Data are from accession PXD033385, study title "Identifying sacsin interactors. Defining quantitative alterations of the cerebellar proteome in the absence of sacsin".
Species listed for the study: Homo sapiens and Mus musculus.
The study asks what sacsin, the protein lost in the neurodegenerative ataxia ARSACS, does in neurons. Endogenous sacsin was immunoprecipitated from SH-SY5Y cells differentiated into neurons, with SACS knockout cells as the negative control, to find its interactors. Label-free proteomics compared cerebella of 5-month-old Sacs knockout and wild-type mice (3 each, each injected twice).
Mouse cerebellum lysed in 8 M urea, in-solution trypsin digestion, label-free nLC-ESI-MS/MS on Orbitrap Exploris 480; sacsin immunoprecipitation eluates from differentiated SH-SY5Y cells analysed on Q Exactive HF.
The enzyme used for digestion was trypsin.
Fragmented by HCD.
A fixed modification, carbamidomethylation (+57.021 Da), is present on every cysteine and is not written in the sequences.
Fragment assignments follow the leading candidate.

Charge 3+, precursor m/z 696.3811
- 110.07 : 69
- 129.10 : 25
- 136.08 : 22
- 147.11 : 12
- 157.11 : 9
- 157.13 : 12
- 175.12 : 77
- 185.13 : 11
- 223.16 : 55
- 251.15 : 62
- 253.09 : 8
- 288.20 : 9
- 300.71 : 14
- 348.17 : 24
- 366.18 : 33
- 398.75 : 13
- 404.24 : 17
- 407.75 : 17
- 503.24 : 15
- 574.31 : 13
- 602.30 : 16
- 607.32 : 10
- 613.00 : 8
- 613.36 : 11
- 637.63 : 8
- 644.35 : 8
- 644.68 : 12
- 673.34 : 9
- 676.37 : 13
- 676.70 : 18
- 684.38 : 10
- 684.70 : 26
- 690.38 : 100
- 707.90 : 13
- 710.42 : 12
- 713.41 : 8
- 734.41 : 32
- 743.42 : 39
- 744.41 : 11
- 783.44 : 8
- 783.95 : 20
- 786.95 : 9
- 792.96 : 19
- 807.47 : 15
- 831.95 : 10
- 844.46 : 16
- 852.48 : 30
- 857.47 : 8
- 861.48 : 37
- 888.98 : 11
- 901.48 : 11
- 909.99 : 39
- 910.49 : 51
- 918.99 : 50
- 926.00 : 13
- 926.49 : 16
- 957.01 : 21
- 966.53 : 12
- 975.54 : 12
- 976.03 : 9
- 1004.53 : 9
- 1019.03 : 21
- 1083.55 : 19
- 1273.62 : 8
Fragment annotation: 175.12: y1+; 300.71: y4++; 407.75: y6++; 707.90: y12++; 743.42: y13++; 792.96: y14++; 861.48: y15++; 918.99: y16++; 613.00: y16+++; 975.54: y17++; 251.15: b2+; 366.18: b3+; 503.24: b4+; 602.30: b5+; 673.34: b6+; 857.47: b8+; 1004.53: b9+; 1273.62: b12+; 957.01: b17++; 157.11: y1-H2O+; 398.75: y6-H2O++; 607.32: y10-NH3++; 734.41: y13-H2O++; 783.95: y14-H2O++; 852.48: y15-H2O++; 909.99: y16-H2O++; 910.49: y16-NH3++; 966.53: y17-H2O++; 348.17: b3-H2O+; 223.16: a2+; 574.31: a5+; 690.38: prec-H2O+++; 157.13: AL-CO internal; 185.13: AL internal; 253.09: DH internal; 110.07: Imm-H
ID: HLDHVAALFPGDVDRLRR
How sure: 0.99
Modified residues: none
Elemental formula: C92H147N31O25
Precursor mass error: +1.5 ppm
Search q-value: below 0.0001
Residues the ladder does not order: A7-L8, P10-D12, V13-D14, R15-R17